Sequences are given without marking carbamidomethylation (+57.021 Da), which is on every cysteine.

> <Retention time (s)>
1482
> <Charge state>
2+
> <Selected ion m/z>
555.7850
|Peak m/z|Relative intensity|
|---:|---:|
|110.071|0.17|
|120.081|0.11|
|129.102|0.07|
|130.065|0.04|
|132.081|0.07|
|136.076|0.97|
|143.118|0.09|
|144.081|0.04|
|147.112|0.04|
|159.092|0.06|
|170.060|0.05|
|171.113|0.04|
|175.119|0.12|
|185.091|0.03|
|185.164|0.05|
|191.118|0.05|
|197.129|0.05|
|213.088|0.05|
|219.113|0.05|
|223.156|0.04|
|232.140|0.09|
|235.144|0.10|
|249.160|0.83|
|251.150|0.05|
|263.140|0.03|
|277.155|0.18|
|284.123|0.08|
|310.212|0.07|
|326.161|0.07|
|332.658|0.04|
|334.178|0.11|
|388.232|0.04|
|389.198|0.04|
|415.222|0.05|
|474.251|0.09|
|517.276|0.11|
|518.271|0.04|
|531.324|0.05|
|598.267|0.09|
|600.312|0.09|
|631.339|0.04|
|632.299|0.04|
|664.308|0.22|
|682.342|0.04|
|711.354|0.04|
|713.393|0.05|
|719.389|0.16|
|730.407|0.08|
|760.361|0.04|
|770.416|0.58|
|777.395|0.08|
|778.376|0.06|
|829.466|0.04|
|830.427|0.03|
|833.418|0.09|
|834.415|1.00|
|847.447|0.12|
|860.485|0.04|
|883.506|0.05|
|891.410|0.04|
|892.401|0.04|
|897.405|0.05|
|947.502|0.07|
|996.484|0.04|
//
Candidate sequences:
1. YLGLM[Oxidation]ENVR	very high, 99%
Elemental formula: C48H79N13O15S | Bonds covered: 7 of 8 | Observed mass: 1109.555 Da | Order taken from the database: N7-V8
Peak labels: imm(Y) 136.076, LG-CO internal 143.118, LG internal 171.113, y1 175.119, a2 249.160, b2 277.155, y5^2 332.658, b3 334.178, y3 388.232, y6^2 389.198, y8^2 474.251, y4 517.276, y5-CH4SO 600.312, y5 664.308, y6-CH4SO 713.393, y6-NH3 760.361, y7-CH4SO 770.416, y6 777.395, y7 834.415, y8-CH4SO 883.506, y8 947.502

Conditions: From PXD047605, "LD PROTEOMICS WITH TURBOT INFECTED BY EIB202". This sample is of Scophthalmus maximus origin. Sample conditions: material: liver lipid droplets; time: 48 hours post-injection; treatment: PBS injection (control). Proteins were subjected to digestion with trypsin. Instrument: Q Exactive HF, HCD.